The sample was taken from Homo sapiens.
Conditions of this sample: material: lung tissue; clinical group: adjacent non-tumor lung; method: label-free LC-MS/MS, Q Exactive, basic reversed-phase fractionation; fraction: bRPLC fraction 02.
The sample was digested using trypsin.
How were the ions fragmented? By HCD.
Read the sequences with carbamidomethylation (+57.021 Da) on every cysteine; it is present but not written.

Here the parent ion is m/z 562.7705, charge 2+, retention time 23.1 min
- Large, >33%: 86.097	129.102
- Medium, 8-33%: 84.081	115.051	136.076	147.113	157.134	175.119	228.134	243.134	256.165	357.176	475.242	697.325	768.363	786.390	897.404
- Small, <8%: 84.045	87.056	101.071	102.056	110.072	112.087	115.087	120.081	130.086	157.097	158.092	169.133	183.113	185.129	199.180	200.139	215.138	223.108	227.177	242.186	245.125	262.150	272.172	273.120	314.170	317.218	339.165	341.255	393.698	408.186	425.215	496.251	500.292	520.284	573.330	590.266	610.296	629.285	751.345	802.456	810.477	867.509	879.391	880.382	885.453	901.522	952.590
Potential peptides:
* (+43.01)-AIEASNAYSR (0.99)
Mods: carbamylation on the N-terminus; Mass error: +0.6 ppm; Intensity explained: 60%; Bond coverage: 9 of 9; Measured neutral mass: 1123.526 Da; Residues whose order the peaks leave open: none
Peaks accounted for:
- 84.045: imm(E-H2O)
- 86.097: imm(L/I)
- 87.056: a1
- 102.056: imm(E)
- 112.087: imm(R-NH3)
- 115.051: b1
- 136.076: imm(Y)
- 158.092: y1-NH3
- 175.119: y1
- 200.139: a2
- 215.138: internal IE-CO
- 228.134: b2
- 243.134: internal IE
- 245.125: y2-NH3
- 262.150: y2
- 273.120: internal ASN
- 314.170: internal IEA
- 339.165: b3-H2O
- 357.176: b3
- 408.186: y3-NH3
- 425.215: y3
- 496.251: y4
- 610.296: y5
- 629.285: b6
- 697.325: y6
- 768.363: y7
- 879.391: y8-H2O
- 880.382: y8-NH3
- 897.404: y8